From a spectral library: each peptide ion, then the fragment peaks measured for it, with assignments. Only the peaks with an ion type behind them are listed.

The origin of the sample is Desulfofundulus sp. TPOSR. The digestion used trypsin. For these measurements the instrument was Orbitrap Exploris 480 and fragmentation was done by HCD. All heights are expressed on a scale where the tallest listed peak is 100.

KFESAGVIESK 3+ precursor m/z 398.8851
> {101.11, 3.3%} a1
> {102.06, 8.0%} imm E
> {120.08, 4.3%} imm F
> {129.10, 51.6%} y1-H2O
> {130.09, 7.7%} y1-NH3
> {131.08, 3.2%} int(SA-CO)
> {147.11, 16.0%} y1
> {157.10, 5.8%} int(GV)
> {159.08, 3.5%} int(SA)
> {173.09, 6.4%} y3-H2O 2+
> {185.17, 6.6%} int(VI-CO)
> {213.16, 2.9%} int(VI)
> {215.14, 6.2%} int(IE-CO)
> {216.13, 11.3%} y2-H2O
> {234.15, 70.8%} y2
> {238.64, 16.0%} y4 2+
> {243.13, 11.1%} int(IE)
> {276.17, 3.2%} b2
> {288.18, 3.2%} y5 2+
> {330.17, 3.7%} int(IES)
> {345.18, 47.7%} y3-H2O
> {363.19, 38.1%} y3
> {387.20, 5.0%} b3-H2O
> {405.21, 8.5%} b3
> {458.26, 4.9%} y4-H2O
> {474.24, 27.5%} b4-H2O
> {476.27, 100.0%} y4
> {492.25, 23.2%} b4
> {535.29, 2.8%} a5
> {545.28, 4.5%} b5-H2O
> {563.28, 11.8%} b5
> {575.34, 9.4%} y5
> {592.31, 8.5%} a6
> {602.30, 12.7%} b6-H2O
> {620.31, 60.6%} b6
> {632.36, 29.5%} y6
> {691.38, 6.8%} a7
> {701.37, 3.9%} b7-H2O
> {719.38, 19.8%} b7
Match confidence: confident, 99%

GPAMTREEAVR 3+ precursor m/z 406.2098
> {104.05, 17.6%} imm M
> {127.09, 32.1%} a2
> {141.10, 2.8%} int(PA-CO)
> {155.08, 13.3%} b2
> {158.09, 2.0%} y1-NH3
> {169.10, 2.1%} int(PA)
> {175.12, 13.0%} y1
> {226.12, 3.9%} b3
> {345.23, 2.3%} y3
> {387.20, 12.9%} y10 3+
> {400.21, 1.5%} precursor-H2O 3+
> {400.54, 1.8%} precursor-H2O 3+ iso1
> {422.22, 1.5%} y7-NH3 2+
> {430.73, 11.1%} y7 2+
> {474.27, 2.5%} y4
> {496.25, 33.0%} y8 2+
> {522.77, 1.9%} y9-H2O 2+
> {523.27, 2.2%} y9-NH3 2+
> {531.77, 100.0%} y9 2+
> {580.30, 3.1%} y10 2+
> {603.32, 2.6%} y5
> {742.38, 1.1%} y6-NH3
> {843.43, 2.9%} y7-NH3
Match confidence: confident, 99%

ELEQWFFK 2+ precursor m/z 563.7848
> {101.07, 14.2%} imm Q
> {102.06, 70.9%} a1
> {120.08, 31.1%} imm F
> {129.10, 34.9%} y1-H2O
> {130.09, 24.9%} y1-NH3
> {147.11, 63.2%} y1
> {159.09, 16.7%} imm W
> {215.14, 100.0%} a2
> {225.12, 37.0%} b2-H2O
> {240.10, 21.5%} int(EQ-H2O)
> {243.13, 22.4%} b2
> {258.11, 19.1%} int(EQ)
> {267.15, 8.2%} int(FF-CO)
> {276.17, 6.3%} y2-H2O
> {287.15, 5.3%} int(QW-CO)
> {294.18, 91.2%} y2
> {295.15, 4.5%} int(FF)
> {306.16, 10.6%} int(WF-CO)
> {315.15, 5.7%} int(QW)
> {334.16, 13.3%} int(WF)
> {354.17, 23.5%} b3-H2O
> {371.19, 7.7%} int(LEQ)
> {426.18, 18.5%} int(EQW-H2O)
> {441.25, 73.4%} y3
> {444.19, 12.9%} int(EQW)
> {462.21, 8.6%} int(QWF)
> {481.22, 4.8%} int(WFF)
> {482.22, 21.0%} b4-H2O
> {627.33, 71.3%} y4
> {668.30, 19.7%} b5-H2O
> {738.36, 43.8%} y5-NH3
> {755.39, 38.5%} y5
> {866.42, 24.8%} y6-H2O
> {884.44, 71.6%} y6
> {997.52, 10.1%} y7
Match confidence: confident, 99%